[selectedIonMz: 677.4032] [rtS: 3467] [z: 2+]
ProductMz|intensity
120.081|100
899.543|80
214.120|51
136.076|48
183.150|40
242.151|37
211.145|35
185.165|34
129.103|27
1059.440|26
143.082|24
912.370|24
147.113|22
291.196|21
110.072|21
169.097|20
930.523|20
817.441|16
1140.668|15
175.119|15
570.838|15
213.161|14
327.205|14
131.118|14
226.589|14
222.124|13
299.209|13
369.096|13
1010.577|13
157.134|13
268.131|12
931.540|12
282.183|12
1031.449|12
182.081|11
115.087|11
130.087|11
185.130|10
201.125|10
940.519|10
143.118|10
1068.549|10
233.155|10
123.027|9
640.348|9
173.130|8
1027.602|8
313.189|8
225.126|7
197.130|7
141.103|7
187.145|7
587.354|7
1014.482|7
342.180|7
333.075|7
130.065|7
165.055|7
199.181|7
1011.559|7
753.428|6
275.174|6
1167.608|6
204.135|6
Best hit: AAALQPLMQGLIK
Reliability: 0.90
Monoisotopic mass: 1352.7850 Da; Explained intensity: 26%; Cleavages seen: 5 of 12; Order not fixed by the main ion series: P6-I12
Ion assignments: y1 (147.113); y8 (899.543); y9 (1027.602); b2 (143.082); b3 (214.120); b4 (327.205); y1-18 (129.103); y1-17 (130.087); y9-17 (1010.577); a2 (115.087); a4 (299.209); internal ALQ (313.189); internal PLMQGL (640.348)

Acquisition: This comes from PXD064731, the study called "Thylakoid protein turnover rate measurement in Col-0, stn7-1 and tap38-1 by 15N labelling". Species of origin: Arabidopsis thaliana. Sample conditions: strain: Col-0; genotype: wild type; treatment: 15N metabolic labelling. Proteolysis was carried out with trypsin. Fragment spectra were generated by HCD and measured on Orbitrap Exploris 240.